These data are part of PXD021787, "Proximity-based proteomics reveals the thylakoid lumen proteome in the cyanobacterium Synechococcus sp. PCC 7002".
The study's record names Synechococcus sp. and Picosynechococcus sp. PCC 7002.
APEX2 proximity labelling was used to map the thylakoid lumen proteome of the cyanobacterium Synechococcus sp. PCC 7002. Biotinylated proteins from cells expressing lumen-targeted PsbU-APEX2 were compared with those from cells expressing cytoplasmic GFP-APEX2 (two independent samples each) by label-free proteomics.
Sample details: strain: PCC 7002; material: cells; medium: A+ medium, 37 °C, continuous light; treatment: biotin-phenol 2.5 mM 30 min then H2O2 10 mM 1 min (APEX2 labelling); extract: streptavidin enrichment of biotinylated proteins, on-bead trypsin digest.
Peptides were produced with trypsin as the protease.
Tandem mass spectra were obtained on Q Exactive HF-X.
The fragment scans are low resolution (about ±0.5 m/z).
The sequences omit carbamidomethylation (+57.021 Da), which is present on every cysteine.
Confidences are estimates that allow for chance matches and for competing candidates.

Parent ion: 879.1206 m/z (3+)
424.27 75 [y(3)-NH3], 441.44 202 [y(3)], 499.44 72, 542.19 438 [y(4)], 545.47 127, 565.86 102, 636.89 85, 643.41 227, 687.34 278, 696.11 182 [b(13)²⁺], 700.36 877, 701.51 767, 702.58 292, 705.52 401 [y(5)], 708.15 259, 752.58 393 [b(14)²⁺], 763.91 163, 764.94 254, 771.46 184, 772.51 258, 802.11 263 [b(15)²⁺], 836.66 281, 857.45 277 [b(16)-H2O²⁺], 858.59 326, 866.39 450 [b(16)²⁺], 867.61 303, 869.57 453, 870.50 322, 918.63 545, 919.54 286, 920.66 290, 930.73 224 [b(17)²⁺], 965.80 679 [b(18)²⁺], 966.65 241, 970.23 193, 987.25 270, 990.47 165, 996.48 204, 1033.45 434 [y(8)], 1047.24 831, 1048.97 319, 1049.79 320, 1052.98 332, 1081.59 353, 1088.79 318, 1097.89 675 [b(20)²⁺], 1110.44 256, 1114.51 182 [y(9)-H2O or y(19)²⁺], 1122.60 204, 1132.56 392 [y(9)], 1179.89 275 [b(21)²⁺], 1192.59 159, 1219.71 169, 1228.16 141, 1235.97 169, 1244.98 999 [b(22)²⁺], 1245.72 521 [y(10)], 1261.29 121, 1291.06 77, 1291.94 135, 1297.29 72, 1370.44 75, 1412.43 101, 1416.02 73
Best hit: N[Deamidated]GVHIIDLVQTAQLVEQAYTYMK [likely, 80%] / NGVHIIDLVQ[Deamidated]TAQLVEQAYTYMK [long shot, 15%]
Localization is not certain.